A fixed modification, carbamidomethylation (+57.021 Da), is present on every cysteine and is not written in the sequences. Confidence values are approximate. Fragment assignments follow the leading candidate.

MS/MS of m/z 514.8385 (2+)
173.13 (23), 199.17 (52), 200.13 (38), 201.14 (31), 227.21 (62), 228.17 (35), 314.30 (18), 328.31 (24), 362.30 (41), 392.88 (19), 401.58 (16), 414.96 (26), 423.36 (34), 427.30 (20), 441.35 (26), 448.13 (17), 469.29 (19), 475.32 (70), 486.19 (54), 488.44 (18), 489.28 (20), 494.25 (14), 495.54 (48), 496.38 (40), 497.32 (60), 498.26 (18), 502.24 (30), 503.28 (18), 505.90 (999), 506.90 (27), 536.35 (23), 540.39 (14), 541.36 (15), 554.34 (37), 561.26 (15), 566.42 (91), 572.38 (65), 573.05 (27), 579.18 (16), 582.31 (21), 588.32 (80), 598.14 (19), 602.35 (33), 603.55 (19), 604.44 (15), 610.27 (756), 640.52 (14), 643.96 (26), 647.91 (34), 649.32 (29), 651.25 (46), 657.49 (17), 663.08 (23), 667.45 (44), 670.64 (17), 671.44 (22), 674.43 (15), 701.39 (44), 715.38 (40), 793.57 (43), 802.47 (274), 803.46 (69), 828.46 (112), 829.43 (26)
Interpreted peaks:
- precursor-H2O^2+, 505.90
- y7, 802.47
- y5, 588.32
- y4, 475.32
- y7 M+1, 803.46
- b2, 227.21
- a2, 199.17
- b6, 667.45
- y6, 701.39
- y3, 362.30
- b5, 554.34
- b4-H2O, 423.36
- b4, 441.35
- b3, 328.31
- b5-H2O, 536.35
Candidate sequences: {"LLTILLTNK": "near certain"}
Elemental formula: C48H89N11O13
Precursor mass error: -1.6 ppm
Bonds covered: 5 of 8
Neutral mass: 1027.662 Da
Residues whose order the peaks leave open: T7-K9

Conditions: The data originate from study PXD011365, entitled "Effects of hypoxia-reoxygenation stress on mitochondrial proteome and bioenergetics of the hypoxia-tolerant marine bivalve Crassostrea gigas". The origin of the sample is Magallana gigas. Proteolytic enzyme: trypsin. The fragment scans are low resolution (about ±0.5 m/z).